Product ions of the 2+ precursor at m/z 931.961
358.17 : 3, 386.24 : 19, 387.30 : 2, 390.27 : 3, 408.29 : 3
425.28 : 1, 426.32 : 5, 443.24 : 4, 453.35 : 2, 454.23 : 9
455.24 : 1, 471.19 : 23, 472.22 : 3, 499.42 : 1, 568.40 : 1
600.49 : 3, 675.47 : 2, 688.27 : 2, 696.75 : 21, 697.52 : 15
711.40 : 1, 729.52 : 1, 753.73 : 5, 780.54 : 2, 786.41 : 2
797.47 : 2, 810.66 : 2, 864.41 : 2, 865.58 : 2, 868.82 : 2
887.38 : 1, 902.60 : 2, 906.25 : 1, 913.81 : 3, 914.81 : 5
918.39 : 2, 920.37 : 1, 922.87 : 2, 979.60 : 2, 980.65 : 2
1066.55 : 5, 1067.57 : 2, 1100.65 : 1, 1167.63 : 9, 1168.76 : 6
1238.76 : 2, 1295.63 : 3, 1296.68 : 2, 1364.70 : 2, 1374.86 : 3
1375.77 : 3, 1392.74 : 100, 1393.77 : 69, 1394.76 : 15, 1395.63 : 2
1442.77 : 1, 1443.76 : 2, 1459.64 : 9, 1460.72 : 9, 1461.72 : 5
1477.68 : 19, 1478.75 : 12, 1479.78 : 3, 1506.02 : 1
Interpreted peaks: 386.24 [y4] | 600.49 [y6 +TI] | 864.41 [y8 +TY] | 1066.55 [y10 +SD] | 1167.63 [y11 +T] | 1238.76 [y12 +A] | 1295.63 [y13 +G] | 1392.74 [y14 +P] | 696.75 [y14(2+)] | 358.17 [b4] | 471.19 [b5 +I] | 797.47 [b9] | 1477.68 [b15] | 1374.86 [y14-H2O] | 453.35 [b5-H2O] | 454.23 [b5-NH3] | 1459.64 [b15-H2O] | 1460.72 [b15-NH3] | 443.24 [a5] | 387.30 [y4 isotope] | 455.24 [b5-NH3 isotope] | 472.22 [b5 isotope] | 865.58 [y8 isotope] | 1067.57 [y10 isotope] | 1168.76 [y11 isotope] | 1296.68 [y13 isotope] | 1393.77 [y14 isotope] | 1461.72 [b15-NH3 isotope] | 1478.75 [b15 isotope]
Best candidate: DGANIPGATSDTYTIPAAK
Estimated probability: 99%
PTMs: none; Formula: C80H127N21O30; Calculated monoisotopic mass: 1861.9058 Da; Intensity explained: 78%; Cleavages seen: 9 of 18

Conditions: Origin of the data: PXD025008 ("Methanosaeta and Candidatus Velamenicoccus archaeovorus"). The protein sample was treated with trypsin for digestion. Measured on LTQ Orbitrap Velos (CID). MS2 resolution: low (0.5 m/z tolerance).